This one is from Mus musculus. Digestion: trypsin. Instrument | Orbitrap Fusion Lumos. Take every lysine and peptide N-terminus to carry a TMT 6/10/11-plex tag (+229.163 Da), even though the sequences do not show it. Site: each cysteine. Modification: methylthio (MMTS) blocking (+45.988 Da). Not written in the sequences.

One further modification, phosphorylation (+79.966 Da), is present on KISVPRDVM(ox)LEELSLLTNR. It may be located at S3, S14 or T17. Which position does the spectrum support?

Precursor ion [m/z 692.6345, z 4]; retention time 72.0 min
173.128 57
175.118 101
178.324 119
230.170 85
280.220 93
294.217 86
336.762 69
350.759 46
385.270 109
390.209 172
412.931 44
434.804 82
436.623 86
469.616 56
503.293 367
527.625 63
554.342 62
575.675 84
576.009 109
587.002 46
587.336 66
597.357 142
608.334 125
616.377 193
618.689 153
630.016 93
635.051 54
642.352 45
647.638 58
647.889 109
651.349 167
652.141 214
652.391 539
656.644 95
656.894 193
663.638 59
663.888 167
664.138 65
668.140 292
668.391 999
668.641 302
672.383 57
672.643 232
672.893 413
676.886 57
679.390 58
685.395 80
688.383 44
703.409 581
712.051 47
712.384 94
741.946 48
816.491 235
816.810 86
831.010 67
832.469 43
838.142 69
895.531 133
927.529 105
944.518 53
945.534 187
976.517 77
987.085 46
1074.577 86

Site: S3. Peptide: KIS(ph)VPRDVM(ox)LEELSLLTNR. Judged by y(6) at 703.409, y(7) at 816.491 and y(8) at 945.534, the fit is to S3 and not to S14. S3 accounts for y(4) at 503.293, y(6) at 703.409 and y(7) at 816.491, which T17 cannot do.

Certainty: high, 99%
Peak annotations: y(1) = 175.12 | tag ion = 230.17 | b(1)++ = 294.22 | b(2)++ = 350.76 | b(3)-H3PO4++ = 385.27 | y(3) = 390.21 | b(4)-H3PO4++ = 434.80 | y(4) = 503.29 | b(9)+++ = 527.63 | b(11)+++ = 608.33 | y(5) = 616.38 | b(12)+++ = 651.35 | precursor-H3PO4++++ = 668.14 | y(6)-H2O = 685.40 | precursor-NH3++++ = 688.38 | y(6) = 703.41 | b(9)-H3PO4++ = 741.95 | y(7) = 816.49 | y(8)-H2O = 927.53 | y(8) = 945.53 | b(12)++ = 976.52 | y(9) = 1074.58